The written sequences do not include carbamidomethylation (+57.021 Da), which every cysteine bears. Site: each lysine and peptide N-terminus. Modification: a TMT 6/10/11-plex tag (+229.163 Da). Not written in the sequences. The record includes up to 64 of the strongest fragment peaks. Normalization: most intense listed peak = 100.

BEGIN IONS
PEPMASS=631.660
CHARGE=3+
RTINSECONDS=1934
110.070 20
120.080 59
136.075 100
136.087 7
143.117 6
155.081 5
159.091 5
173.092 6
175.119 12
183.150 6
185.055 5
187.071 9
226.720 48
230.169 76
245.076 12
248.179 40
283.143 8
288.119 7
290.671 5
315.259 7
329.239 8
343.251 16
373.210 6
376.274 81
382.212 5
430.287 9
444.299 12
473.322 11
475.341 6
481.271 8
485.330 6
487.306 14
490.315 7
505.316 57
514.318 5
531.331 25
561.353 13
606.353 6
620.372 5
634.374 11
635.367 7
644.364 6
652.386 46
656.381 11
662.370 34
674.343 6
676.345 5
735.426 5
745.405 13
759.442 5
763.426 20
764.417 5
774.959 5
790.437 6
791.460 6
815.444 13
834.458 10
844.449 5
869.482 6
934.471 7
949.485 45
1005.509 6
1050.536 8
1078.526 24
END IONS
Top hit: LSTMTADEYFEK
Probability correct: 0.99
Other possibilities: none found
Molecular formula: C79[13C]8H135N15[15N]2O27S
Calculated monoisotopic mass: 1891.9643 Da
Matched intensity: 69%
Cleavages seen: 11 of 11
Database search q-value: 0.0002
Protein match: ATP synthase subunit d, mitochondrial (At3g52300, Q9FT52)
Location: 138-149
Organism: Arabidopsis thaliana
Observed mass: 1891.958 Da
Residues whose order the peaks leave open: none
Ion assignments: 120.080 = imm(F) | 136.075 = imm(Y) | 155.081 = int(TA-18) | 173.092 = int(TA) | 187.071 = int(AD) | 230.169 = tag ion | 245.076 = int(DE) | 288.119 = int(TAD) | 315.259 = a1 | 343.251 = b1 | 376.274 = y1 | 430.287 = b2 | 487.306 = y2-18 | 505.316 = y2 | 531.331 = b3 | 634.374 = y3-18 | 635.367 = y3-17 | 644.364 = b4-18 | 652.386 = y3 | 662.370 = b4 | 735.426 = a5 | 745.405 = b5-18 | 763.426 = b5 | 764.417 = b5 M+1 | 815.444 = y4 | 834.458 = b6 | 949.485 = b7 | 1050.536 = a8 | 1078.526 = b8

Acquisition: Sample origin: Arabidopsis thaliana. Sample conditions: material: whole seedlings. The protease here was trypsin. Instrument and fragmentation method: Q Exactive, HCD.